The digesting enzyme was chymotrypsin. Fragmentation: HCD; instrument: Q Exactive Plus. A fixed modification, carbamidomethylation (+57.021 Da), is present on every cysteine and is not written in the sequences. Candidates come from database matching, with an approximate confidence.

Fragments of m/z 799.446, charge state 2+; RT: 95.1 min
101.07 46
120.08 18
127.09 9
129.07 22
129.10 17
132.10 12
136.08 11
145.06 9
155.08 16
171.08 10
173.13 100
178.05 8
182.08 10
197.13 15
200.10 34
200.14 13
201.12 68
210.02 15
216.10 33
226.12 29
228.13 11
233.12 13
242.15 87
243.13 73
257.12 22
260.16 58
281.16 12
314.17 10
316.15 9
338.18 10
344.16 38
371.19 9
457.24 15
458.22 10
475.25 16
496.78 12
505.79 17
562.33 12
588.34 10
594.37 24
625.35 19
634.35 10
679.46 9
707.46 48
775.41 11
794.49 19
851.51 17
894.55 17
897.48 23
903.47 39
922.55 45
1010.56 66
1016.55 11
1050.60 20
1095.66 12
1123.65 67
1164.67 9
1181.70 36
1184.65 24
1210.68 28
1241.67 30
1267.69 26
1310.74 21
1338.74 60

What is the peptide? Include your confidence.
TVTDPRNLLLSGAQL
Estimated probability: 99%

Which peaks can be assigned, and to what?
imm. Q = 101.07, int(GA) = 129.07, y1 = 132.10, int(SG) = 145.06, a2 = 173.13, int(AQ) = 200.10, int(NL-CO) = 200.14, b2 = 201.12, int(SGA) = 216.10, int(NL) = 228.13, y2-H2O = 242.15, y2-NH3 = 243.13, int(GAQ) = 257.12, y2 = 260.16, y3-NH3 = 314.17, int(VTD) = 316.15, int(SGAQ) = 344.16, y4-NH3 = 371.19, y5-H2O = 457.24, y5-NH3 = 458.22, y5 = 475.25, b9-H2O^2 = 496.78, b9^2 = 505.79, b10^2 = 562.33, y6 = 588.34, int(PRNLL) = 594.37, b12-H2O^2 = 625.35, b12^2 = 634.35, int(PRNLLL) = 707.46, b8 = 897.48, b9 = 1010.56, a10 = 1095.66, b10 = 1123.65, y11-NH3 = 1164.67, y11 = 1181.70, b11 = 1210.68, b12 = 1267.69, a13 = 1310.74, b13 = 1338.74